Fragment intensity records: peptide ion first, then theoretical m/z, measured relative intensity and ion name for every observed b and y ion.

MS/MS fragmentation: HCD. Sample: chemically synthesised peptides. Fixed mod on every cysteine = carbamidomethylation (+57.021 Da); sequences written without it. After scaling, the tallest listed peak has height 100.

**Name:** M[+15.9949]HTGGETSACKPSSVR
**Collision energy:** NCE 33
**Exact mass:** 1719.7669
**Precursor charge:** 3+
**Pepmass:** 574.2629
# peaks
- 175.119[9] <y1>
- 273.156[2] <y5(2+)>
- 285.102[34] <b2>
- 337.203[7] <y6(2+)>
- 386.149[8] <b3>
- 417.219[6] <y7(2+)>
- 448.251[4] <y4>
- 496.253[3] <y9(2+)>
- 545.304[100] <y5>
- 546.777[14] <y10(2+)>
- 611.298[4] <y11(2+)>
- 629.235[3] <b6>
- 639.809[6] <y12(2+)>
- 668.320[31] <y13(2+)>
- 673.399[14] <y6>
- 718.844[57] <y14(2+)>
- 730.282[3] <b7>
- 787.373[8] <y15(2+)>
- 817.315[2] <b8>
- 833.430[15] <y7>
- 888.352[8] <b9>
- 904.467[7] <y8>
- 991.499[3] <y9>
- 1048.382[6] <b10>
- 1092.547[3] <y10>

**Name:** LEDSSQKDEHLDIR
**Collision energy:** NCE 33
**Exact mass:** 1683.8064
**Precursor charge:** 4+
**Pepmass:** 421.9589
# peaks
- 175.119[11] <y1>
- 243.134[5] <b2>
- 288.203[100] <y2>
- 327.190[10] <y5(2+)>
- 391.711[8] <y6(2+)>
- 403.230[18] <y3>
- 414.214[4] <y10(3+)>
- 443.225[9] <y11(3+)>
- 449.225[5] <y7(2+)>
- 481.567[6] <y12(3+)>
- 513.272[9] <y8(2+)>
- 516.314[20] <y4>
- 524.581[2] <y13(3+)>
- 577.302[2] <y9(2+)>
- 620.818[5] <y10(2+)>
- 653.373[6] <y5>
- 664.334[5] <y11(2+)>
- 721.847[2] <y12(2+)>
- 782.416[3] <y6>
- 897.442[6] <y7>
- 1025.537[2] <y8>

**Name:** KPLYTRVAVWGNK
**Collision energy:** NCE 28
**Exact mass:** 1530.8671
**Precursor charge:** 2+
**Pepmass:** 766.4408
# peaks
- 147.113[9] <y1>
- 226.155[11] <b2>
- 261.156[12] <y2>
- 318.177[25] <y3>
- 339.239[7] <b3>
- 502.302[5] <b4>
- 504.257[29] <y4>
- 514.816[3] <b9(2+)>
- 597.325[2] <y10(2+)>
- 603.325[6] <y5>
- 607.856[5] <b10(2+)>
- 636.367[6] <b11(2+)>
- 653.867[6] <y11(2+)>
- 674.362[3] <y6>
- 693.388[23] <b12(2+)>
- 702.393[100] <y12(2+)>
- 759.451[3] <b6>
- 773.430[2] <y7>
- 858.520[2] <b7>
- 929.557[11] <b8>
- 1028.625[25] <b9>
- 1030.579[8] <y9>
- 1193.643[13] <y10>
- 1214.704[10] <b10>
- 1271.726[7] <b11>
- 1306.727[10] <y11>
- 1385.769[4] <b12>
- 1403.779[16] <y12>

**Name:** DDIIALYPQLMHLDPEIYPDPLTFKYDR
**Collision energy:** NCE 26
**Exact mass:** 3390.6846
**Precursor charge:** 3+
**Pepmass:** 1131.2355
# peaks
- 175.119[14] <y1>
- 231.061[7] <b2>
- 344.145[72] <b3>
- 453.209[3] <y3>
- 457.229[37] <b4>
- 520.282[24] <y8(2+)>
- 528.266[79] <b5>
- 581.304[3] <y4>
- 626.322[24] <y10(2+)>
- 641.350[39] <b6>
- 707.854[15] <y11(2+)>
- 728.373[4] <y5>
- 764.396[3] <y12(2+)>
- 804.414[15] <b7>
- 829.420[5] <y6>
- 877.443[17] <y14(2+)>
- 934.957[3] <y15(2+)>
- 1039.557[57] <y8>
- 1060.028[6] <y17(2+)>
- 1125.549[17] <y18(2+)>
- 1154.584[4] <y9>
- 1182.091[3] <y19(2+)>
- 1246.120[3] <y20(2+)>
- 1251.637[42] <y10>
- 1294.646[100] <y21(2+)>
- 1376.178[53] <y22(2+)>
- 1410.709[2] <b12>
- 1414.700[13] <y11>
- 1432.720[23] <y23(2+)>
- 1468.239[32] <y24(2+)>
- 1524.781[9] <y25(2+)>
- 1527.784[3] <y12>
- 1638.820[8] <b14>
- 1753.880[25] <y14>
- 1868.906[3] <y15>
- 1977.999[2] <b17>
- 1981.991[3] <y16>